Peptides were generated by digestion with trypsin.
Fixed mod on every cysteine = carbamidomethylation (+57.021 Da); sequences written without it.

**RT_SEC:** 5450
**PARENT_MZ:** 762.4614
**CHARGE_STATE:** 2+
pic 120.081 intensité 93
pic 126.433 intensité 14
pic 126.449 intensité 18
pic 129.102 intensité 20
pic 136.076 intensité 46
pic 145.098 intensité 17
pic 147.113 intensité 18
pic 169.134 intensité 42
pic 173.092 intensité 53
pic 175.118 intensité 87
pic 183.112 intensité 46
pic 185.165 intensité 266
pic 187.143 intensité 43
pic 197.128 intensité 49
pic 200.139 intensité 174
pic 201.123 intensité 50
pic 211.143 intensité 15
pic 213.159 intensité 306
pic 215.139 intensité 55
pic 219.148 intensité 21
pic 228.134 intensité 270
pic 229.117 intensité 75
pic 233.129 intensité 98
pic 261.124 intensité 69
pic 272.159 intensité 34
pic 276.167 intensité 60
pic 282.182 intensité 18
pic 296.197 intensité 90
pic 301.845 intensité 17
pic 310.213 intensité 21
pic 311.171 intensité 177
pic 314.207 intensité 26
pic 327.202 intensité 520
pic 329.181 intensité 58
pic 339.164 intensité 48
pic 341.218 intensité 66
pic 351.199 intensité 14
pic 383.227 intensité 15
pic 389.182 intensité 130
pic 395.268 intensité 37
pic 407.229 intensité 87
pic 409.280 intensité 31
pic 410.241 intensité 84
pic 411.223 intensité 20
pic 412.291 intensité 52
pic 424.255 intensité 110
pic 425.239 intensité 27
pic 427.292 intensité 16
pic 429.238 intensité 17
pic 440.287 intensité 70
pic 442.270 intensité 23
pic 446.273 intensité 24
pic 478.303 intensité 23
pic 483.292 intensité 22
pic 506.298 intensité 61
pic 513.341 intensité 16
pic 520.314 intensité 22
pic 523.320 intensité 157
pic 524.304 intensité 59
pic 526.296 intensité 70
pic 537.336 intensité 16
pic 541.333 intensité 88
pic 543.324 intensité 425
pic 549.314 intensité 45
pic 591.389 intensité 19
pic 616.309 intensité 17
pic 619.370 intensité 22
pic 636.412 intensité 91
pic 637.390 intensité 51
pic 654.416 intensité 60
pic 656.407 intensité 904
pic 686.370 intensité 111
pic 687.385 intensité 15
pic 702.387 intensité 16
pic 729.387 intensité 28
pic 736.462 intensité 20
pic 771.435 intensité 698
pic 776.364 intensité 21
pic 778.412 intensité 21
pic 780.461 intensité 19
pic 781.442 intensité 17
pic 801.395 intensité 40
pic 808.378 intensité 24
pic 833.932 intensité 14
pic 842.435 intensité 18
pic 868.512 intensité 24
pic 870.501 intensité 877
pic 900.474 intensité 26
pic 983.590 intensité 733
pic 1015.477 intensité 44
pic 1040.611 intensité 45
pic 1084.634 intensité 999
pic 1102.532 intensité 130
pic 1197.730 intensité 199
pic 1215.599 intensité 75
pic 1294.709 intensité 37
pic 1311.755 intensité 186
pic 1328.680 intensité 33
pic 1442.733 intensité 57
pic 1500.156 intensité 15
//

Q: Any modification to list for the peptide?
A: The answer is no.

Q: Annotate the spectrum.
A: y1+ +R at 175.118, y2+ +T at 276.167, y4+ +GL at 446.273, y5+ +P at 543.324, y6+ +L at 656.407, y7+ +D at 771.435, y8+ +V at 870.501, y9+ +L at 983.590, y10+ +T at 1084.634, y11+ +L at 1197.730, y12+ +N at 1311.755, b2+ +VL at 213.159, b3+ +N at 327.202, b4+ +L at 440.287, b5+ +T at 541.333, b6+ +L at 654.416, b8+ +VD at 868.512, y5-NH3+ at 526.296, y9-H2O++ at 483.292, b5-H2O+ at 523.320, b5-NH3+ at 524.304, b6-H2O+ at 636.412, b6-NH3+ at 637.390, b7-NH3+ at 736.462, a2+ at 185.165, a4+ at 412.291, a5+ at 513.341, internal-LT-CO at 187.143, internal-LT-H2O at 197.128, internal-LN-CO at 200.139, internal-DL-CO at 201.123, internal-LP at 211.143, internal-LT at 215.139, internal-LN at 228.134, internal-DL at 229.117, internal-GLT at 272.159, internal-TLV-H2O at 296.197, internal-NLT-H2O at 311.171, internal-TLV at 314.207, internal-NLT at 329.181, internal-LNL at 341.218, internal-VDLP at 425.239, internal-LTLV at 427.292

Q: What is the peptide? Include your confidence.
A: VLNLTLVDLPGLTR
Estimated confidence: 0.99